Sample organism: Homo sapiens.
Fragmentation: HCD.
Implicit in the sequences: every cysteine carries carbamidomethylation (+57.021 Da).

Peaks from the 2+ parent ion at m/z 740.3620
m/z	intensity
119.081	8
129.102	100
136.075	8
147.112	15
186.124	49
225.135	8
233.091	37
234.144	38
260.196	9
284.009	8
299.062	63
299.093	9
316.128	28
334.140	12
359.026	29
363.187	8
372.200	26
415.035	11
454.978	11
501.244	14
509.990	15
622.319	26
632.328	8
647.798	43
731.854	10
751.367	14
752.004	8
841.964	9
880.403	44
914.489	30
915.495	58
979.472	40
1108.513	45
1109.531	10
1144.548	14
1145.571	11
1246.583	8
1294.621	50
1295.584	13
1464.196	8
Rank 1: GKWEVEEMKESK
Confidence: 99%
Precursor error: +1.3 ppm
Matched intensity: 53%
Cleavages seen: 9 of 11
Order taken from the database: G1-K2, M8-K9
Fragment ions:
  129.102 y_1-18
  147.112 y_1
  186.124 b_2
  234.144 y_2
  316.128 WE internal
  363.187 y_3
  372.200 b_3
  501.244 b_4
  622.319 y_5
  647.798 y_10^2
  731.854 p-17^2
  751.367 y_6
  880.403 y_7
  979.472 y_8
  1108.513 y_9
  1246.583 b_10